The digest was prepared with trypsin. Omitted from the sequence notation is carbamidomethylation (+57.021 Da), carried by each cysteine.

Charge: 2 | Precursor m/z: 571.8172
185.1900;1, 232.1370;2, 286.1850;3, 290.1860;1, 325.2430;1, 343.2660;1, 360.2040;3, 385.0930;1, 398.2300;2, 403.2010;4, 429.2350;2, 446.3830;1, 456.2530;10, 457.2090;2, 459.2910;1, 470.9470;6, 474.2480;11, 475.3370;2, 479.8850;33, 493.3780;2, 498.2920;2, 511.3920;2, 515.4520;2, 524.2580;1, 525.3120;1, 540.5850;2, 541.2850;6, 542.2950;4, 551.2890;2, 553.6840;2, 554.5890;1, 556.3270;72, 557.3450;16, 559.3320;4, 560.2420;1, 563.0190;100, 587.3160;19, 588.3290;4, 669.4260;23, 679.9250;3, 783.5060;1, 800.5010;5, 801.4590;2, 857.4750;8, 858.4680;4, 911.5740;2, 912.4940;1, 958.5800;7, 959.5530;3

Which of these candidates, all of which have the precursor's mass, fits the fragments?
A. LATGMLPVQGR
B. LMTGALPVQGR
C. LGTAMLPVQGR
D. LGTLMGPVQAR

LATGMLPVQGR, choice A. Matching b and y ions: 9 for A, 7 for B, 6 for C and 0 for D.

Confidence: near certain
Ion assignments:
  232.1370 y2
  360.2040 y3
  459.2910 y4
  556.3270 y5
  669.4260 y6
  857.4750 y8
  429.2350 y8++
  286.1850 b3
  474.2480 b5
  587.3160 b6
  559.3320 a6
  403.2010 int TGML
  588.3290 b6 isotope
  858.4680 y8 isotope